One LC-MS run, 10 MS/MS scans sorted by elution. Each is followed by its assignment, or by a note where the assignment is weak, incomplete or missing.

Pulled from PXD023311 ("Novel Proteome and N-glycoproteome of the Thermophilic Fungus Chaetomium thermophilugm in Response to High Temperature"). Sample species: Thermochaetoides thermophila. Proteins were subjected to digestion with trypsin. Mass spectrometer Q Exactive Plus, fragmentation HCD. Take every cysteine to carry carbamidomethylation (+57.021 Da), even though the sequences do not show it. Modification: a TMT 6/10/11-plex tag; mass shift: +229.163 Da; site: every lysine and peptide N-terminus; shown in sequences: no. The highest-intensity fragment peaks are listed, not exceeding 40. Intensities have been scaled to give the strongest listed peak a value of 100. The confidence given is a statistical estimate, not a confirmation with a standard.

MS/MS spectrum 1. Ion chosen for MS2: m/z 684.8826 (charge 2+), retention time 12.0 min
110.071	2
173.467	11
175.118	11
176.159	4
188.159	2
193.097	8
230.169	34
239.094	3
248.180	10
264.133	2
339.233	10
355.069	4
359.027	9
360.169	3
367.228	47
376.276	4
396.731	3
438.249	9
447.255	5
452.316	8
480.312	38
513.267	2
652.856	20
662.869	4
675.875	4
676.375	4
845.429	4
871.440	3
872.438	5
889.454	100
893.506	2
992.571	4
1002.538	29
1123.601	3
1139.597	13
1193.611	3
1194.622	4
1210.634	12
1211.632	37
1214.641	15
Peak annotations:
- 175.118: y1 +R
- 889.454: y8
- 1002.538: y9 +I
- 367.228: b1 +H
- 480.312: b2 +I
- 396.731: b5 2+ +PTN
- 893.506: b6 +T
- 447.255: b6 2+
- 992.571: b7 +V
- 1123.601: b8 +M
- 360.169: y3-NH3
- 871.440: y8-H2O
- 438.249: b6-H2O 2+
- 339.233: a1
- 452.316: a2
- 675.875: precursor-H2O 2+
- 676.375: precursor-NH3 2+
- 513.267: internal PTNTV
- 110.071: imm(H)
- 230.169: cleaved tag
Top hit: HIPTNTVMAR
Confidence: secure, 99%
Chemical formula: C56[13C]4H102N17[15N]O16S; Theoretical neutral mass: 1367.7546 Da; Share of listed intensity explained: 65%; Bonds covered: 7 of 9

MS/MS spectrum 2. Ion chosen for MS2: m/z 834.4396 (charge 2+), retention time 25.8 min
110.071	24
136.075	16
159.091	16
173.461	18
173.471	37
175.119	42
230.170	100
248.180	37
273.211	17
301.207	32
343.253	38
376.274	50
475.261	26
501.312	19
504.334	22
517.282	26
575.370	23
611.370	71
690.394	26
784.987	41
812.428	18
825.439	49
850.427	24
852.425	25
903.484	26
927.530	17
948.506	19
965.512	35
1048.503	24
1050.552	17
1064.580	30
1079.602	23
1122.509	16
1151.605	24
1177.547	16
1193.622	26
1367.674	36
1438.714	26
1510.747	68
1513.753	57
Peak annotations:
- 175.119: y1 +R
- 475.261: y4 +QAT
- 903.484: y8
- 1050.552: y9 +F
- 1151.605: y10 +T
- 1367.674: y12 +SE
- 301.207: b1 +A
- 517.282: b3 +SE
- 852.425: b6 +TFS
- 965.512: b7 +L
- 1064.580: b8 +V
- 1193.622: b9 +E
- 273.211: a1
- 825.439: precursor-H2O 2+
- 230.170: cleaved tag
Top hit: ASETFSLVEQATR
Confidence: secure, 99%
Chemical formula: C69[13C]4H119N18[15N]O25; Theoretical neutral mass: 1666.8729 Da; Share of listed intensity explained: 41%; Bonds covered: 9 of 12

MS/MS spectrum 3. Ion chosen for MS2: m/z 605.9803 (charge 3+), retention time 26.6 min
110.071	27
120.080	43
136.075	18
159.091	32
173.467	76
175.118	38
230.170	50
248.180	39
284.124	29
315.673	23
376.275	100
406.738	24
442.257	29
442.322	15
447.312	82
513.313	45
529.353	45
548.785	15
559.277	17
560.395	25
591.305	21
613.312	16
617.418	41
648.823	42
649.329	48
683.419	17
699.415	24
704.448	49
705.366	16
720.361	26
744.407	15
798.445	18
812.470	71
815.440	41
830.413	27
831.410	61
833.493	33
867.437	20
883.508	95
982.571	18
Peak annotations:
- 175.118: y1 +R
- 649.329: y5
- 720.361: y6 +A
- 867.437: y7 +F
- 315.673: b3 2+ +ERD
- 548.785: b7 2+
- 648.823: b9 2+ +AE
- 705.366: b10 2+ +I
- 613.312: b3-NH3
- 831.410: b5-NH3
- 120.080: imm(F)
- 230.170: cleaved tag
Top hit: ERDFATFAEITMR
Confidence: secure, 99%
Chemical formula: C77[13C]4H127N20[15N]O24S; Theoretical neutral mass: 1814.9188 Da; Share of listed intensity explained: 27%; Bonds covered: 7 of 12
Likely co-fragmented peptide: VISPADAVESGLAK, charge 3, m/z 605.69; its peaks: y1 376.275, b2 442.322, y2 447.312, b3 529.353, y3 560.395, y4 617.418, y5 704.448, b6 812.470, y6 833.493, b7 883.508, b8 982.571

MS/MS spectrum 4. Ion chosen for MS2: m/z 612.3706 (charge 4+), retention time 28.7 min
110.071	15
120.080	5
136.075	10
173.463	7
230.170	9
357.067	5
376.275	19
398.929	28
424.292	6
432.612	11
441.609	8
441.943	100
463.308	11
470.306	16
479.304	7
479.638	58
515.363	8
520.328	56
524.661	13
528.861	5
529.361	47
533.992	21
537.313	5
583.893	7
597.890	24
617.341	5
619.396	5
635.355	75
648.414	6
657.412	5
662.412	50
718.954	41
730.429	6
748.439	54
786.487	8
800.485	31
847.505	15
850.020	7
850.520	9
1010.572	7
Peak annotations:
- 376.275: y1 +K
- 463.308: y2 +S
- 520.328: y3 +G
- 635.355: y4 +D
- 748.439: y5 +I
- 847.505: y6 +V
- 1010.572: y7 +Y
- 424.292: b3 2+ +LKF
- 529.361: b5 2+ +PL
- 597.890: b6 2+ +H
- 398.929: b6 3+
- 662.412: b7 2+ +E
- 441.943: b7 3+
- 718.954: b8 2+ +L
- 479.638: b8 3+
- 800.485: b9 2+ +Y
- 533.992: b9 3+
- 850.020: b10 2+ +V
- 617.341: y4-H2O
- 730.429: y5-H2O
- 110.071: imm(H)
- 120.080: imm(F)
- 136.075: imm(Y)
- 230.170: cleaved tag
- 850.520: b10 2+ iso1
Top hit: LKFPLHELYVIDGSK
Confidence: secure, 99%
Chemical formula: C108[13C]12H191N22[15N]3O28; Theoretical neutral mass: 2445.4604 Da; Share of listed intensity explained: 86%; Bonds covered: 11 of 14

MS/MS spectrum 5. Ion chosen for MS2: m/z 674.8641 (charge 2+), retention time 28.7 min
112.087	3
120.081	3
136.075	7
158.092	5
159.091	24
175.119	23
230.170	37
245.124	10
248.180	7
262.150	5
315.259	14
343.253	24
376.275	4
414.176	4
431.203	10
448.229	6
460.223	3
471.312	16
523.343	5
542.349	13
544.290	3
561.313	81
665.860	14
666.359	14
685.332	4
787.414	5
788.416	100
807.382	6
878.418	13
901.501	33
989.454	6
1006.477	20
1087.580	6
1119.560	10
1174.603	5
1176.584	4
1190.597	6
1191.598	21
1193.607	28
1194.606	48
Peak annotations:
- 175.119: y1 +R
- 262.150: y2 +S
- 448.229: y3 +W
- 561.313: y4 +I
- 807.382: y6 +MD
- 878.418: y7 +A
- 1006.477: y8 +Q
- 343.253: b1 +L
- 471.312: b2 +Q
- 542.349: b3 +A
- 788.416: b5 +MD
- 901.501: b6 +I
- 1087.580: b7 +W
- 1174.603: b8 +S
- 158.092: y1-NH3
- 245.124: y2-NH3
- 431.203: y3-NH3
- 544.290: y4-NH3
- 989.454: y8-NH3
- 315.259: a1
- 665.860: precursor-H2O 2+
- 112.087: imm(R-NH3)
- 159.091: imm(W)
- 230.170: cleaved tag
- 666.359: precursor-H2O 2+ iso1
Top hit: LQAMDIWSR
Confidence: secure, 99%
Chemical formula: C57[13C]4H98N15[15N]O16S; Theoretical neutral mass: 1347.7172 Da; Share of listed intensity explained: 76%; Bonds covered: 7 of 8

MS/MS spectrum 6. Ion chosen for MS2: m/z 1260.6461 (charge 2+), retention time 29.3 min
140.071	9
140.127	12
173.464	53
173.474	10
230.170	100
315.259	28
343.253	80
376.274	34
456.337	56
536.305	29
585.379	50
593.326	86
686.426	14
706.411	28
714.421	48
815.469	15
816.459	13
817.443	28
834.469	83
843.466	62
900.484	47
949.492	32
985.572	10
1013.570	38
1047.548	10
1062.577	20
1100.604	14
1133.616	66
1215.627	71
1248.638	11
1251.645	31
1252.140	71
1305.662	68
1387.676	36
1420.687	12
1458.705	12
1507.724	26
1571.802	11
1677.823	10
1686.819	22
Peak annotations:
- 376.274: y1 +K
- 536.305: y2 +C
- 593.326: y3 +G
- 706.411: y4 +L
- 834.469: y5 +Q
- 949.492: y6 +D
- 1062.577: y7 +L
- 1133.616: y8 +A
- 1248.638: y9 +D
- 1305.662: y10 +G
- 1420.687: y11 +D
- 1507.724: y12 +S
- 1677.823: y14 +GL
- 343.253: b1 +L
- 456.337: b2 +I
- 585.379: b3 +E
- 714.421: b4 +E
- 843.466: b5 +E
- 900.484: b6 +G
- 1013.570: b7 +L
- 1100.604: b8 +S
- 1215.627: b9 +D
- 1387.676: b11 +GD
- 1458.705: b12 +A
- 1571.802: b13 +L
- 1686.819: b14 +D
- 817.443: y5-NH3
- 315.259: a1
- 686.426: a4
- 815.469: a5
- 985.572: a7
- 1251.645: precursor-H2O 2+
- 1252.140: precursor-NH3 2+
- 230.170: cleaved tag
Top hit: LIEEEGLSDGDALDQLGCK
Confidence: secure, 99%
Chemical formula: C101[13C]8H180N24[15N]2O39S; Theoretical neutral mass: 2519.2831 Da; Share of listed intensity explained: 93%; Bonds covered: 18 of 18

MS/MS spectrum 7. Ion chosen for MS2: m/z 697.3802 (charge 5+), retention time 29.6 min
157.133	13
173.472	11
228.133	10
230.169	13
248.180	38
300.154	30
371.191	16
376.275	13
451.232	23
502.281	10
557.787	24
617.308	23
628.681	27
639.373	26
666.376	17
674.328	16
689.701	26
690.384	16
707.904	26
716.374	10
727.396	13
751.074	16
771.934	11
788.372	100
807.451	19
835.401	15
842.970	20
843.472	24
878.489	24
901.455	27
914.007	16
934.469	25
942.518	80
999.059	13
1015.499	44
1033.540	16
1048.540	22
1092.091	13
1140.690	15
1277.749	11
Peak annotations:
- 1048.540: y9
- 689.701: b15 3+
- 727.396: b16 3+ +L
- 751.074: b17 3+ +A
- 878.489: b21 3+
- 230.169: cleaved tag
Top hit: DKEAVDAFLPAHGEQLAAIPTDVNFVTR
Confidence: uncertain, 60%
Next best: PVSEHPGSNAPSLAHSFSSLRALLAAHSTRR - outside chance, 10%; another sequence or form - outside chance, 30%

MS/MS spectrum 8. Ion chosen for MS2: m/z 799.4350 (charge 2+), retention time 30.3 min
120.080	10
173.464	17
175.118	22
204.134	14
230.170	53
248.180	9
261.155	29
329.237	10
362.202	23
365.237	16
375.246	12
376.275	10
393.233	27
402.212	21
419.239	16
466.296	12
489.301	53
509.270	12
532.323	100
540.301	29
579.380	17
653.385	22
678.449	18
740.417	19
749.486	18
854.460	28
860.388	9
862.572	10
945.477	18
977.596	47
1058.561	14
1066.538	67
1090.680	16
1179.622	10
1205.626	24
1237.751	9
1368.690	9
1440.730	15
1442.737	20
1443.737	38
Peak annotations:
- 175.118: y1 +R
- 419.239: y3 +PF
- 532.323: y4 +L
- 945.477: y8
- 1058.561: y9 +I
- 1205.626: y10 +F
- 393.233: b1 +Y
- 540.301: b2 +F
- 653.385: b3 +I
- 740.417: b4 +S
- 854.460: b5 +N
- 1066.538: b7 +PD
- 1179.622: b8 +L
- 402.212: y3-NH3
- 365.237: a1
- 120.080: imm(F)
- 230.170: cleaved tag
Top hit: YFISNPDLPFR
Confidence: probable, 90%
Chemical formula: C74[13C]4H113N16[15N]O19; Theoretical neutral mass: 1596.8503 Da; Share of listed intensity explained: 54%; Bonds covered: 8 of 10

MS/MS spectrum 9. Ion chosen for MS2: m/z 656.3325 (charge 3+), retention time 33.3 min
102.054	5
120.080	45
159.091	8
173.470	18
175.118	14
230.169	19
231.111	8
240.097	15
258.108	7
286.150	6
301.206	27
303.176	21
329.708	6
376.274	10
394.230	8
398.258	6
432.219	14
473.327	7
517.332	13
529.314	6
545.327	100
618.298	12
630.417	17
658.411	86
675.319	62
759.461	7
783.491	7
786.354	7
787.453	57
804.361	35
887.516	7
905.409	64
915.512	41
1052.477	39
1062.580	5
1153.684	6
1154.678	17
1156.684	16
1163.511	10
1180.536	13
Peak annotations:
- 175.118: y1 +R
- 303.176: y2 +Q
- 432.219: y3 +E
- 618.298: y4 +W
- 675.319: y5 +G
- 804.361: y6 +E
- 905.409: y7 +T
- 1052.477: y8 +F
- 1180.536: y9 +Q
- 301.206: b1 +A
- 398.258: b2 +P
- 545.327: b3 +F
- 658.411: b4 +I
- 787.453: b5 +E
- 915.512: b6 +Q
- 1062.580: b7 +F
- 286.150: y2-NH3
- 786.354: y6-H2O
- 1163.511: y9-NH3
- 517.332: a3
- 630.417: a4
- 759.461: a5
- 887.516: a6
- 240.097: internal EQ-H2O
- 258.108: internal EQ
- 102.054: imm(E)
- 120.080: imm(F)
- 159.091: imm(W)
- 230.169: cleaved tag
Top hit: APFIEQFTEGWEQR
Confidence: secure, 99%
Chemical formula: C88[13C]4H132N21[15N]O26; Theoretical neutral mass: 1965.9788 Da; Share of listed intensity explained: 87%; Bonds covered: 13 of 13

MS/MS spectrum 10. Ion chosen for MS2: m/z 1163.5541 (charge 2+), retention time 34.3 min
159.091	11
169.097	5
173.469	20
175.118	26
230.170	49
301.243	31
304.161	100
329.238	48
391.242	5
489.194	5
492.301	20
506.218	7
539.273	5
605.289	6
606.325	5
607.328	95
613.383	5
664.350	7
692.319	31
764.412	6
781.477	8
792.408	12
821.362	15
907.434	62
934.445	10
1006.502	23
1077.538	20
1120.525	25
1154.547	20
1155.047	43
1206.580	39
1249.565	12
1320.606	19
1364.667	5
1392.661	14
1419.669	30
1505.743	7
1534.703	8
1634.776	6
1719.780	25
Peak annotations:
- 175.118: y1 +R
- 304.161: y2 +E
- 506.218: y4 +SD
- 605.289: y5 +V
- 692.319: y6 +S
- 821.362: y7 +E
- 934.445: y8 +I
- 1120.525: y9 +W
- 1249.565: y10 +E
- 1320.606: y11 +A
- 1419.669: y12 +V
- 1534.703: y13 +D
- 1719.780: y15 +GQ
- 329.238: b1 +V
- 492.301: b2 +Y
- 607.328: b3 +D
- 664.350: b4 +G
- 792.408: b5 +Q
- 907.434: b6 +D
- 1006.502: b7 +V
- 1077.538: b8 +A
- 1206.580: b9 +E
- 1392.661: b10 +W
- 1505.743: b11 +I
- 1634.776: b12 +E
- 489.194: y4-NH3
- 301.243: a1
- 764.412: a5
- 1364.667: a10
- 1154.547: precursor-H2O 2+
- 1155.047: precursor-NH3 2+
- 159.091: imm(W)
- 230.170: cleaved tag
Top hit: VYDGQDVAEWIESVSDER
Confidence: secure, 99%
Chemical formula: C98[13C]4H153N24[15N]O37; Theoretical neutral mass: 2325.0964 Da; Share of listed intensity explained: 94%; Bonds covered: 16 of 17